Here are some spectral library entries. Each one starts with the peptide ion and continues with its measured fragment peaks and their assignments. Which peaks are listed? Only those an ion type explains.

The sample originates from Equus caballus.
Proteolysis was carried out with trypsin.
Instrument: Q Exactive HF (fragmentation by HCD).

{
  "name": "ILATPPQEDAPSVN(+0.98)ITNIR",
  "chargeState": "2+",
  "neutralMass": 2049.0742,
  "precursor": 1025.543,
  "Mz": [171.112, 173.092, 175.119, 199.108, 199.181, 226.118, 227.175, 268.165, 286.176, 288.203, 298.212, 323.171, 355.164, 381.251, 399.260, 402.244, 452.216, 478.303, 503.295, 507.781, 541.224, 567.240, 616.377, 638.276, 720.364, 731.405, 769.375, 777.890, 817.411, 817.911, 826.416, 876.940, 917.503, 1014.556, 1016.538, 1085.595, 1200.620, 1329.664, 1440.693, 1457.709, 1554.774, 1633.825, 1651.827],
  "abundance": [18, 23, 30, 17, 64, 33, 116, 23, 16, 10, 63, 25, 13, 19, 27, 11, 36, 16, 25, 14, 19, 79, 112, 45, 15, 43, 12, 81, 20, 26, 999, 17, 16, 185, 14, 132, 62, 45, 13, 18, 101, 14, 130],
  "ann": ["internal TP-CO", "internal AT", "y1", "internal TP", "a2", "internal PQ", "b2", "internal LAT-H2O", "internal LAT", "y2", "b3", "internal PPQ", "internal PQE", "b4-H2O", "b4", "y3", "internal PPQE", "b5-H2O", "y4", "y9++", "internal PQEDA", "internal PPQED", "y5", "internal PPQEDA", "y13-H2O++", "y6", "y14-NH3++", "y14++", "y15-H2O++", "y15-NH3++", "y15++", "y16++", "y8", "y9", "prec-H2O++", "y10", "y11", "y12", "y13-NH3", "y13", "y14", "y15-H2O", "y15"]
}
Reliability: confident, 99%